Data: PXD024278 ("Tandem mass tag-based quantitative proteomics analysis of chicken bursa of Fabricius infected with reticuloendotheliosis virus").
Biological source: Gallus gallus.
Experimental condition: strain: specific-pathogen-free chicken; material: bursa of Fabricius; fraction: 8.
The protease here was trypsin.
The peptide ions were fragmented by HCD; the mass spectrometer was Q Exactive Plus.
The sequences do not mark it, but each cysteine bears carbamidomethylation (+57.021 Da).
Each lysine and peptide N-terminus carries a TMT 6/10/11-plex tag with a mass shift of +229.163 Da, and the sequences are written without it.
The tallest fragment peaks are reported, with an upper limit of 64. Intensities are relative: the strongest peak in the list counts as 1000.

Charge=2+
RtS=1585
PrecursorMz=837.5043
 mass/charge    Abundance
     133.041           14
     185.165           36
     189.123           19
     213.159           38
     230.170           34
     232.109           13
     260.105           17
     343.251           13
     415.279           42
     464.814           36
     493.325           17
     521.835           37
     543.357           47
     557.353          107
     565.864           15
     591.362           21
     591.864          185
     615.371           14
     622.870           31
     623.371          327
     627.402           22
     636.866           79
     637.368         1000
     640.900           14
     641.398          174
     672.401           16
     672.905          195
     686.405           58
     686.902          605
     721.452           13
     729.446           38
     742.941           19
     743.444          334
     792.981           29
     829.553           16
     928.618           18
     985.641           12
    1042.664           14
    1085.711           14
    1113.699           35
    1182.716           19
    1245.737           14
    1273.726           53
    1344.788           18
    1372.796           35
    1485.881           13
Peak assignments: {"y2 +VA": 189.123, "b1 +I": 343.251, "b3 +KE": 829.553, "b4 +V": 928.618, "b5 +G": 985.641, "b6 +G": 1042.664, "b6(2+)": 521.835, "b7 +A": 1113.699, "b7(2+)": 557.353, "b8 +C": 1273.726, "b8(2+)": 637.368, "b9 +V": 1372.796, "b9(2+)": 686.902, "b10 +L": 1485.881, "b10(2+)": 743.444, "b11(2+) +V": 792.981, "a7": 1085.711, "a8": 1245.737, "internal VL-28": 185.165, "internal VL": 213.159, "internal CV-28": 232.109, "internal CV": 260.105, "immonium C(cam)": 133.041, "whole tag": 230.170}
Assignment: IKEVGGACVLVA
Confidence: secure
Mods: only the fixed ones
Chemical formula: C69[13C]8H134N16[15N]2O20S
Error: -0.7 ppm
Matched intensity: 64%
From protein: Large ribosomal subunit protein uL15 (RPL27A, A0A8V0ZL98)
Species: Gallus gallus
Residues the ladder does not order: K2-E3